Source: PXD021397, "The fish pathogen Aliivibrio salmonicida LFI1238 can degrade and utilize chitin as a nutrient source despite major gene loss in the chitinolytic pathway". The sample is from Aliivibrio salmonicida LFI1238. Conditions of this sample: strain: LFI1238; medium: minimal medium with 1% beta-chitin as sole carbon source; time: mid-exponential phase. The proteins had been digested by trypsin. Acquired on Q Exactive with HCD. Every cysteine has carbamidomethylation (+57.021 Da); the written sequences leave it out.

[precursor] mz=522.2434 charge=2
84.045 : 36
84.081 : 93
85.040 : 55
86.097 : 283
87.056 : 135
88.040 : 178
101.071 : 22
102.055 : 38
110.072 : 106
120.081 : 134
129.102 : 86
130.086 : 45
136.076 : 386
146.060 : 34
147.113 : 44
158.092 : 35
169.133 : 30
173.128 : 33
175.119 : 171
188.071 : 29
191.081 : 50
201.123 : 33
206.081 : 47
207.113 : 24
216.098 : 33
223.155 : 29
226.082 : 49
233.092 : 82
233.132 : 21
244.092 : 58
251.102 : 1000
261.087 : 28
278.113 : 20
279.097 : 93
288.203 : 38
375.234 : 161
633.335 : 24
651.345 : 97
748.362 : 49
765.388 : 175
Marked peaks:
175.119,y1+
288.203,y2+
375.234,y3+
651.345,y5+
765.388,y6+
279.097,b2+
158.092,y1-NH3+
633.335,y5-H2O+
748.362,y6-NH3+
261.087,b2-H2O+
88.040,a1+
251.102,a2+
173.128,int SL-CO
201.123,int SL
216.098,int NE-CO
226.082,int NE-H2O
244.092,int NE
278.113,int YN
84.045,immonium E-H2O
86.097,immonium L/I
87.056,immonium N
102.055,immonium E
120.081,immonium F
136.076,immonium Y
Assignment: DYNEFSLR
Estimated probability: 99%
Mods: none
Monoisotopic mass: 1042.4720 Da
Matched intensity: 81%
Bonds covered: 5 of 7
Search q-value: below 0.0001
Protein's organism: Aliivibrio salmonicida